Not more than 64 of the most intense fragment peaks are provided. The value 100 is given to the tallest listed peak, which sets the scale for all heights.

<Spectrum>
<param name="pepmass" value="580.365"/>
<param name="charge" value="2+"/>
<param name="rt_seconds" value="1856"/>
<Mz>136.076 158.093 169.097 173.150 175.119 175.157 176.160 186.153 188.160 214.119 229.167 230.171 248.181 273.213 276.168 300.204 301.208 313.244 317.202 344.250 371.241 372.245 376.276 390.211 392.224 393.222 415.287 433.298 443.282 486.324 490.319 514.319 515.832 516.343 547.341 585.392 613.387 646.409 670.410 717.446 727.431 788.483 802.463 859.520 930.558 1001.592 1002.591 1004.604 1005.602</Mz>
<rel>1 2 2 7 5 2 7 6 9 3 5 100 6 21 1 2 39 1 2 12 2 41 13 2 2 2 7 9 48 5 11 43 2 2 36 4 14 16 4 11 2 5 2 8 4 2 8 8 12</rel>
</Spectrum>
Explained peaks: int(AAA) (214.12); cleaved tag (230.17); a1 (273.21); b1 (301.21); a2 (344.25); b2 (372.25); y1 (376.28); a3 (415.29); y2 (433.30); b3 (443.28); a4 (486.32); y3 (490.32); b4 (514.32); y4 (547.34); a5 (585.39); b5 (613.39); y5 (646.41); b6 (670.41); y6 (717.45); b7 (727.43); y7 (788.48); y8 (859.52)
Peptide: [+229.1629]-AAAAVGGGK[+229.1629] (99%)
Modified residues: a TMT 6/10/11-plex tag on the N-terminus and a TMT 6/10/11-plex tag on K9
Elemental formula: C45[13C]8H92N12[15N]2O14
Theoretical neutral mass: 1158.7127 Da
Matched intensity: 81%
Backbone bonds with an ion: 8 of 8
Precursor neutral mass: 1158.715 Da
Order taken from the database: none

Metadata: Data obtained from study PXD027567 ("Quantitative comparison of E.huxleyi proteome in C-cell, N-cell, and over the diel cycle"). Species sampled: Emiliania huxleyi. Cells sonicated in SDS buffer, FASP/on-filter tryptic digest, TMT labelling, C18 desalting; nanoLC (EASY-nLC 1000, C18, 4 h gradient) on Q Exactive HF. Cleaved with trypsin. The instrument was Q Exactive HF, and the fragmentation method was HCD.